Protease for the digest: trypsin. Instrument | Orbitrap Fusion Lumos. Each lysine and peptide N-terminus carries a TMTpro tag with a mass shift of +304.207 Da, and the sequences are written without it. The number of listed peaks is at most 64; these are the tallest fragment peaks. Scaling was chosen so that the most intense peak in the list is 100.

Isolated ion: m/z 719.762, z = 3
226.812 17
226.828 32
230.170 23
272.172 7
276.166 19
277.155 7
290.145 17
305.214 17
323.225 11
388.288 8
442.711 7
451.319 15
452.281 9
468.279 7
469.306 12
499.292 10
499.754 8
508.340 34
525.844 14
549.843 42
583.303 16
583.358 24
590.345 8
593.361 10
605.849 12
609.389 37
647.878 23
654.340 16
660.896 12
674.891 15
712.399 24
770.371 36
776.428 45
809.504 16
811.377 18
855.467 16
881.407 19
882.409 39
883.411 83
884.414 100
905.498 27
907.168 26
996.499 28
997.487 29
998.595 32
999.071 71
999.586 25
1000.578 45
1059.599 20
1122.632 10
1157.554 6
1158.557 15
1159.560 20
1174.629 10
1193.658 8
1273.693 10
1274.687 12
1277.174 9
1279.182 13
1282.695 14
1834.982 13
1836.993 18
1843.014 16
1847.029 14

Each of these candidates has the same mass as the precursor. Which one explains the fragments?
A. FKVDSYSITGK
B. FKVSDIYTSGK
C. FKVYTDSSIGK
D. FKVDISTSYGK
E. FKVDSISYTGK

Answer: A

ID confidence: 99%
Fragment ions:
- y1, 451.32
- y2, 508.34
- y3, 609.39
- y5, 809.50
- y7, 1059.60
- y8, 1174.63
- y9, 1273.69
- b1, 452.28
- b4^2, 549.84
- b5^2, 593.36
- b6^2, 674.89
- intact tag, 305.21
- y9 isotope, 1274.69